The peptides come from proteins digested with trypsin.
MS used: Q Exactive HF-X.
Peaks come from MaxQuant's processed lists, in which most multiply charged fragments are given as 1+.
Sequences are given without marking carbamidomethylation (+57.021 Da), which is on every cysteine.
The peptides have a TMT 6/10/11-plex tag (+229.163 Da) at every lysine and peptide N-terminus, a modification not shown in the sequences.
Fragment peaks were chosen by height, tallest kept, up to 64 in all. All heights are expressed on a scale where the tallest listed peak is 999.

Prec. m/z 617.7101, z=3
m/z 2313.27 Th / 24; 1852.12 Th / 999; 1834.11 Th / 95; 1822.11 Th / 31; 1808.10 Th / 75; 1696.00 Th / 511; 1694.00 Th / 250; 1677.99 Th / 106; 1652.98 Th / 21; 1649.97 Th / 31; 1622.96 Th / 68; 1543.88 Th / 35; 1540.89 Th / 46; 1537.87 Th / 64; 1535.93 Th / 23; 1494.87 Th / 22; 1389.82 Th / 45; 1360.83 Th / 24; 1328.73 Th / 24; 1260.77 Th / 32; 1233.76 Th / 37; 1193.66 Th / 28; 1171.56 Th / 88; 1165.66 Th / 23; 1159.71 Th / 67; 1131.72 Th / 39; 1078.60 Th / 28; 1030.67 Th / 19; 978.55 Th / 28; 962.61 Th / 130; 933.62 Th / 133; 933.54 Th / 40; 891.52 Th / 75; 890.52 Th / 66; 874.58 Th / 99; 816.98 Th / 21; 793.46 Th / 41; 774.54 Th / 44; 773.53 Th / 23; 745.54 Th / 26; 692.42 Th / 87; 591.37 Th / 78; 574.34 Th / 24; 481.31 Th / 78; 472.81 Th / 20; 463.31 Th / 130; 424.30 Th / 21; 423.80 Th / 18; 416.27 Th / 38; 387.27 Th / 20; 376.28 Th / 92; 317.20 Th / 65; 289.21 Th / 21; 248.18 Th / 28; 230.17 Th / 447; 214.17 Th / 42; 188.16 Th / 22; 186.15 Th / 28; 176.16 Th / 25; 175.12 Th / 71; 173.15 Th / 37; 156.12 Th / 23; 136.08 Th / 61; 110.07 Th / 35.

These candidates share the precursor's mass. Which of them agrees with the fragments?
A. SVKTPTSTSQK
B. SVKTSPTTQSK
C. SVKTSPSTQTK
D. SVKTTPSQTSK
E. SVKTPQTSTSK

(B)

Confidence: high, 99%
Matched peaks:
- 230.17: whole tag
- 289.21: a1
- 317.20: b1
- 376.28: y1
- 387.27: b3++
- 416.27: b2
- 463.31: y2
- 481.31: b5++
- 574.34: y3-NH3
- 591.37: y3
- 692.42: y4
- 745.54: a3
- 773.53: b3
- 793.46: y5
- 874.58: b4
- 890.52: y6
- 1078.60: y8
- 1131.72: a7
- 1159.71: b7
- 1260.77: b8